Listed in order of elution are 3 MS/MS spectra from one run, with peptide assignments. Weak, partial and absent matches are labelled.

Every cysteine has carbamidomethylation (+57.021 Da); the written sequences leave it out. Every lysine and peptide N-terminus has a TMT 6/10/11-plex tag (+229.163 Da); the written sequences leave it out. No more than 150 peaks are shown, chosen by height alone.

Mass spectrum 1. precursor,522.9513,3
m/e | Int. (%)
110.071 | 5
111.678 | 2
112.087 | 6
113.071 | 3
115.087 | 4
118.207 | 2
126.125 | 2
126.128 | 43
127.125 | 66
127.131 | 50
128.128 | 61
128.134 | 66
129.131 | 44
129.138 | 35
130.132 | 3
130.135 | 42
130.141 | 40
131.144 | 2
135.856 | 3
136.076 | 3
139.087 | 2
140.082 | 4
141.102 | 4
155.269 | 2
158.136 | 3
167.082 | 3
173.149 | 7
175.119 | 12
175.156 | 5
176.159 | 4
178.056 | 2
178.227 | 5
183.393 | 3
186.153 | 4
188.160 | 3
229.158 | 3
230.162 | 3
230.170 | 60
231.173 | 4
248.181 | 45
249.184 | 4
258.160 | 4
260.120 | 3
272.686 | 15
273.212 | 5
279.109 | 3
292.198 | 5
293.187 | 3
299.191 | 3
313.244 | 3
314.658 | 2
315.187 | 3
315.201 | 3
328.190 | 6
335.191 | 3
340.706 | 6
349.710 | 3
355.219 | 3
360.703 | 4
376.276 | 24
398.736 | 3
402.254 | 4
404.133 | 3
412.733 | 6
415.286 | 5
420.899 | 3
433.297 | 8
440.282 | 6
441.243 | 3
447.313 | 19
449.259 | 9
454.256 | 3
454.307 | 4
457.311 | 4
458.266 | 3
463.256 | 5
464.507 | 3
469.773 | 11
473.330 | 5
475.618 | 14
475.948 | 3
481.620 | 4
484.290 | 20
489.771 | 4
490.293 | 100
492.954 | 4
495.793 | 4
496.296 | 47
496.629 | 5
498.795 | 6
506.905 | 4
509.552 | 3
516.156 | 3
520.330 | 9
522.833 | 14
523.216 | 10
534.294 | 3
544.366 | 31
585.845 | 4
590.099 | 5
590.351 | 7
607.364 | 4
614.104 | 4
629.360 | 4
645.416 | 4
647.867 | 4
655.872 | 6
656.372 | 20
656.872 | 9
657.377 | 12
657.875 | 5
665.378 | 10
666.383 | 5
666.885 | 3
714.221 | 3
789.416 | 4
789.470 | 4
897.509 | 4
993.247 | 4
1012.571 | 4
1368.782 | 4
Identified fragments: 376.276 (y1 +K), 447.313 (y2 +A), 544.366 (y3 +P), 272.686 (y3++), 645.416 (y4 +T), 789.470 (y6 +GS), 457.311 (b2 +AR), 229.158 (b2++), 1012.571 (y9-H3PO4), 440.282 (b2-NH3), 340.706 (b5-H3PO4++), 412.733 (b7-H3PO4++), 463.256 (b8-H3PO4++), 273.212 (a1), 490.293 (prec-H3PO4+++), 112.087 (Imm-R-NH3), 230.170 (tag ion), 126.125 (reporter ion), 126.128 (reporter ion), 127.125 (reporter ion), 127.131 (reporter ion), 128.128 (reporter ion), 128.134 (reporter ion), 129.131 (reporter ion), 129.138 (reporter ion), 130.132 (reporter ion), 130.135 (reporter ion), 130.141 (reporter ion), 131.144 (reporter ion), 231.173 (tag ion iso1)
Putative peptide: ARPGS(ph)GSTPAK
Probability correct: 95%
Elemental formula: C58[13C]8H114N17[15N]2O22P; Bond coverage: 6 of 10; From protein: U3 small nucleolar RNA-associated protein 18 homolog (Utp18, Q5SSI6)

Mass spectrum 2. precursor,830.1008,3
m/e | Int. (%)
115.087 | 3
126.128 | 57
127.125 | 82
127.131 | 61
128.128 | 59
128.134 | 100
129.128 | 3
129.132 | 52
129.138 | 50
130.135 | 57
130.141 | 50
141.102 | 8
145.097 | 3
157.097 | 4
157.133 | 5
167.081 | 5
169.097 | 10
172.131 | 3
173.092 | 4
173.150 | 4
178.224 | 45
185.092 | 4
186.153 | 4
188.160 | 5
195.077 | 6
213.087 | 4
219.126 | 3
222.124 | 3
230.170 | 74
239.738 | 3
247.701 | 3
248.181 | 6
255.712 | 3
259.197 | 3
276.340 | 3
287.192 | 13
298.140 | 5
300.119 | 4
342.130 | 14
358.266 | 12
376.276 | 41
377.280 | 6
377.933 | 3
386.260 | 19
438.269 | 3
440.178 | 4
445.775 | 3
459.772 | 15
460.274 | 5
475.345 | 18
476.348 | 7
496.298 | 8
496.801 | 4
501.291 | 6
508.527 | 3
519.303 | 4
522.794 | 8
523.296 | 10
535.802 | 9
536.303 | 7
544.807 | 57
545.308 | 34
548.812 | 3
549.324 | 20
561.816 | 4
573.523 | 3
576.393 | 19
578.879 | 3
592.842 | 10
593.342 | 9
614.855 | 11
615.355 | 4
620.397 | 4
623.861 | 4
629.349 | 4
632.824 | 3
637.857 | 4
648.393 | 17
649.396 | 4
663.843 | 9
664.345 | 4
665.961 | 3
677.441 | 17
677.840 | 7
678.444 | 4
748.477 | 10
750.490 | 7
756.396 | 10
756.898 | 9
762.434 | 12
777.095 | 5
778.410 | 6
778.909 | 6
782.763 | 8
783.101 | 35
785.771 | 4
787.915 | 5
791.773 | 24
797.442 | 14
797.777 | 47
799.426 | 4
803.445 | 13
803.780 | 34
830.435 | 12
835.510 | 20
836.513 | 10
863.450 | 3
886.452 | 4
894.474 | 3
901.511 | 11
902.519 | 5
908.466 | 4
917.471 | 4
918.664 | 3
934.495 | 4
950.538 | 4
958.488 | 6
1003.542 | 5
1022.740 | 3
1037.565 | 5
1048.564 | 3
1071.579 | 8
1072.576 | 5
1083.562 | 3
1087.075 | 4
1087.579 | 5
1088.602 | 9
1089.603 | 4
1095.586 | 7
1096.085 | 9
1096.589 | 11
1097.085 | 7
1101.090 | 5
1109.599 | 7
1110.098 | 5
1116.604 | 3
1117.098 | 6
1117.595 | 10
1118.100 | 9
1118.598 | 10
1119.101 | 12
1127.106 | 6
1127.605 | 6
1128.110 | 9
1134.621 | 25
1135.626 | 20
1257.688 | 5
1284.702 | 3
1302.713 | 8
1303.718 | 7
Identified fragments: 376.276 (y1 +K), 475.345 (y2 +V), 576.393 (y3 +T), 677.441 (y4 +T), 748.477 (y5 +A), 835.510 (y6 +S), 950.538 (y7 +D), 1037.565 (y8 +S), 1134.621 (y9 +P), 1302.713 (y11 +PA), 287.192 (b1 +G), 386.260 (b2 +V), 549.324 (b3 +Y), 648.393 (b4 +V), 762.434 (b5 +N), 459.772 (b6++ +R), 677.840 (b10++), 1116.604 (y9-H2O), 1117.595 (y9-NH3), 1284.702 (y11-H2O), 901.511 (b6-NH3), 501.291 (b7-H2O++), 1088.602 (b8-H3PO4), 544.807 (b8-H3PO4++), 778.410 (b13-H3PO4++), 958.488 (b17-H3PO4++), 259.197 (a1), 358.266 (a2), 620.397 (a4), 797.442 (prec-H3PO4+++), 300.119 (int(PSD)), 230.170 (tag ion), 126.128 (reporter ion), 127.125 (reporter ion), 127.131 (reporter ion), 128.128 (reporter ion), 128.134 (reporter ion), 129.128 (reporter ion), 129.132 (reporter ion), 129.138 (reporter ion), 130.135 (reporter ion), 130.141 (reporter ion), 377.280 (y1 iso1), 460.274 (b6++ iso1), 476.348 (y2 iso1), 545.308 (b8-H3PO4++ iso1), 649.396 (b4 iso1), 678.444 (y4 iso1), 778.909 (b13-H3PO4++ iso1), 836.513 (y6 iso1), 902.519 (b6-NH3 iso1), 1089.603 (b8-H3PO4 iso1), 1118.598 (y9-NH3 iso1), 1135.626 (y9 iso1), 1303.718 (y11 iso1)
Putative peptide: GVYVNRTS(ph)PAPSDSATTVK
Probability correct: 70%
Runners-up: GVYVNRT(ph)SPAPSDSATTVK, 30%
The fragments leave the site open.
From protein: Cytospin-B (Specc1, Q5SXY1)

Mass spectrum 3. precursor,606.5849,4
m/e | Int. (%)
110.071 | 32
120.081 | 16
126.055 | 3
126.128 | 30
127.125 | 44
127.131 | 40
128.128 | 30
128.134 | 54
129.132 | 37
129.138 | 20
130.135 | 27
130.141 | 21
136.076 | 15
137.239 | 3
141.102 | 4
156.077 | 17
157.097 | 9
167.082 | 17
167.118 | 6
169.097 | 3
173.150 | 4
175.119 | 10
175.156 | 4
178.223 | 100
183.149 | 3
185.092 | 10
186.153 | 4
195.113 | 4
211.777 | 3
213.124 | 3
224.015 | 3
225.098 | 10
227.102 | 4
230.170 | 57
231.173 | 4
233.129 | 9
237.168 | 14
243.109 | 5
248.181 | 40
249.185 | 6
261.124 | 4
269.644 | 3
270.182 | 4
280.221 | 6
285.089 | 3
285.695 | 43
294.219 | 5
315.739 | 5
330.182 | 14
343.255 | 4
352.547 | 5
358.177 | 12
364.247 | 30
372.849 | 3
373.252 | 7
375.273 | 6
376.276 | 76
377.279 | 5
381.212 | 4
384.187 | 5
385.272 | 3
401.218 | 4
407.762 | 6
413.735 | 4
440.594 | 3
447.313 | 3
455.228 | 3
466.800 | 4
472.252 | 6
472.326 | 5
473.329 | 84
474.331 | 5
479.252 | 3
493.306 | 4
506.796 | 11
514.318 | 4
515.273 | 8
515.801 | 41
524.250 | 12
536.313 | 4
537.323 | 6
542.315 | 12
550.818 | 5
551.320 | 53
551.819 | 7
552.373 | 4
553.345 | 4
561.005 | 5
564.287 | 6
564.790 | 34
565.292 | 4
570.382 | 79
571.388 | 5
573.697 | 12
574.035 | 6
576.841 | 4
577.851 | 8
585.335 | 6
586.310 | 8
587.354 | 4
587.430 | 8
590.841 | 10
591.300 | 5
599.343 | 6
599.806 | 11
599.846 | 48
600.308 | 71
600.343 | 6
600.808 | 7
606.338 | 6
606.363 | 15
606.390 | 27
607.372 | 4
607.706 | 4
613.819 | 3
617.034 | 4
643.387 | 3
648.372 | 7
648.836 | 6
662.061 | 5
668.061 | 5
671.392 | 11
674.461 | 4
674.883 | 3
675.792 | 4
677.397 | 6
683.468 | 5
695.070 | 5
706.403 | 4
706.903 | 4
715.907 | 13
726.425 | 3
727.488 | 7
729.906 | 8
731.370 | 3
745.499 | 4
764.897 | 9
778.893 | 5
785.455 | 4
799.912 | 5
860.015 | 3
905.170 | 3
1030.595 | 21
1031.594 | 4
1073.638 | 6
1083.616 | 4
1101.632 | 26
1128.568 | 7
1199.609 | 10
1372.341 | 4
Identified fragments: 376.276 (y1 +K), 473.329 (y2 +P), 237.168 (y2++), 570.382 (y3 +P), 285.695 (y3++), 683.468 (y4 +I), 587.430 (b1 +K), 294.219 (b1++), 674.461 (b2 +S), 745.499 (b3 +A), 373.252 (b3++), 1128.568 (b6 +S(ph)TD), 564.790 (b6++), 1199.609 (b7 +A), 600.308 (b7++), 648.836 (b8++ +P), 778.893 (b10++ +PY), 552.373 (y3-H2O), 727.488 (b3-H2O), 364.247 (b3-H2O++), 407.762 (b4-H3PO4++), 1101.632 (b7-H3PO4), 551.320 (b7-H3PO4++), 591.300 (b7-H2O++), 599.846 (b8-H3PO4++), 729.906 (b10-H3PO4++), 141.102 (int(AP-CO)), 157.097 (int(PS-CO)), 167.082 (int(PS-H2O)), 167.118 (int(PP-CO)), 169.097 (int(AP)), 185.092 (int(PS)), 195.113 (int(PP)), 233.129 (int(PY-CO)), 261.124 (int(PY)), 358.177 (int(PPY)), 455.228 (int(PPYP)), 136.076 (Imm-Y), 230.170 (tag ion), 126.128 (reporter ion), 127.125 (reporter ion), 127.131 (reporter ion), 128.128 (reporter ion), 128.134 (reporter ion), 129.132 (reporter ion), 129.138 (reporter ion), 130.135 (reporter ion), 130.141 (reporter ion), 231.173 (tag ion iso1), 377.279 (y1 iso1), 474.331 (y2 iso1), 551.819 (b7-H3PO4++ iso1), 565.292 (b6++ iso1), 571.388 (y3 iso1), 600.343 (b8-H3PO4++ iso1), 600.808 (b7++ iso1)
Putative peptide: KSAS(ph)TDAPPYPSIPPK
Probability correct: 95%
Elemental formula: C99[13C]12H179N21[15N]3O33P; Bond coverage: 11 of 15; From protein: SH3 domain-containing protein 19 (Sh3d19, Q91X43)

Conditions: organism=Mus musculus. Sample details: strain: mouse embryonic fibroblasts; material: cells; medium: 25 mM glucose medium; extract: Fe-NTA phosphopeptide enrichment; mixed genotypes: IRE1 knockout and IRE1 knockout with IRE1-HA re-expression. Protease used: trypsin. Acquisition: HCD on Orbitrap Fusion Lumos.